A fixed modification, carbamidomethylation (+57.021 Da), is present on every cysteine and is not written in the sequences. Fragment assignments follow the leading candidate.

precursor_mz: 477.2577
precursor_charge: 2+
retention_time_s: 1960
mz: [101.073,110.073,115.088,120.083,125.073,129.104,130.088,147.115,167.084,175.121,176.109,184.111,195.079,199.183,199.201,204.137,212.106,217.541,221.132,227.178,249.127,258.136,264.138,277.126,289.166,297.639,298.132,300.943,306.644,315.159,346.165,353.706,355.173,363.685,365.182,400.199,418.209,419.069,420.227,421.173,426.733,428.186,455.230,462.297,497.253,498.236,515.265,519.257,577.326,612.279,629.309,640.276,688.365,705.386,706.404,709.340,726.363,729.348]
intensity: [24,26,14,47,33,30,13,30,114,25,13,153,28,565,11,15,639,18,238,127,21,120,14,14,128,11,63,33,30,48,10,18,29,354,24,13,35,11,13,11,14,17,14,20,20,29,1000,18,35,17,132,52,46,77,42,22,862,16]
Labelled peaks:
* 147.12 = y1 +K
* 462.30 = y4 +TTI
* 577.33 = y5 +D
* 289.17 = y5 2+
* 705.39 = y6 +Q
* 426.73 = y7 2+ +F
* 249.13 = b2 +TF
* 129.10 = y1-H2O
* 130.09 = y1-NH3
* 688.37 = y6-NH3
* 221.13 = a2
* 101.07 = Q immonium
* 120.08 = F immonium
Best match: TFQDTTIK
Probability: 0.90
Elemental formula: C42H68N10O15; Monoisotopic mass: 952.4866 Da; Error: +15.0 ppm; Explained intensity: 13%; Backbone bonds with an ion: 5 of 7; Organism: Brochothrix thermosphacta; Neutral mass: 952.501 Da

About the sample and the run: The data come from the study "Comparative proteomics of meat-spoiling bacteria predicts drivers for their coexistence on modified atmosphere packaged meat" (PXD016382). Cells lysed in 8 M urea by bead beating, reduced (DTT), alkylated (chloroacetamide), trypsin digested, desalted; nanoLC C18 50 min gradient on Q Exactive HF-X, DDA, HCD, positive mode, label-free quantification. Conditions of this sample: material: bacterial cells; medium: meat simulation medium; time: exponential growth phase. The enzyme used for digestion was trypsin. Acquired on Q Exactive HF-X with HCD.